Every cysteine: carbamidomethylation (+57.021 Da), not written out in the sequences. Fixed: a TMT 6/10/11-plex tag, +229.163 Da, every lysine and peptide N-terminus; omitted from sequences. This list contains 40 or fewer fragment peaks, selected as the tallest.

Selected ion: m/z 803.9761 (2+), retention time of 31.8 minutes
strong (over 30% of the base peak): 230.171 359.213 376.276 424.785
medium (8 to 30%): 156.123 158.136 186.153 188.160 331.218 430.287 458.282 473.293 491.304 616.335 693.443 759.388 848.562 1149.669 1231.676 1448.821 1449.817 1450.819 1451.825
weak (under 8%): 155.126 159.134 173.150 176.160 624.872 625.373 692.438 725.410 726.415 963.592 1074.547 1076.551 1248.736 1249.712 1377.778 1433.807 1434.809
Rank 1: EVWDKDK 0.99
Mods: only the fixed ones; Theoretical neutral mass: 1605.9335 Da; Precursor mass error: +2.6 ppm; Protein match: Nebulin (Neb, A0A571BF58); Residues whose order the peaks leave open: none
Assignments:
mz,ion
230.171,intact tag
376.276,y1
359.213,b1
759.388,b4
848.562,y3
458.282,b2
1231.676,b6
331.218,a1
430.287,a2
616.335,b6++
473.293,y2-H2O
1149.669,y5
491.304,y2
625.373,y6++ iso1
624.872,y6++
963.592,y4
1248.736,y6

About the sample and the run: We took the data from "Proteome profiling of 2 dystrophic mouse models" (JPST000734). The sample analysed here came from Mus musculus. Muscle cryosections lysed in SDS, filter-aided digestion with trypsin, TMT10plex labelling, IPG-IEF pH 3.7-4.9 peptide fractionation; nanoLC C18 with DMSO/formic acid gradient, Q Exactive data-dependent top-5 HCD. Sample details: strain: C57BL/6 background; material: tibialis anterior muscle; health: mixed: healthy and Duchenne muscular dystrophy models; time: 80 weeks of age; multiplexed genotypes: wild type, mdx, mdx52 (3 mice each); fraction: IEF fraction 53. Proteolysis was carried out with trypsin. The instrument in this experiment was Q Exactive; ions were fragmented by HCD.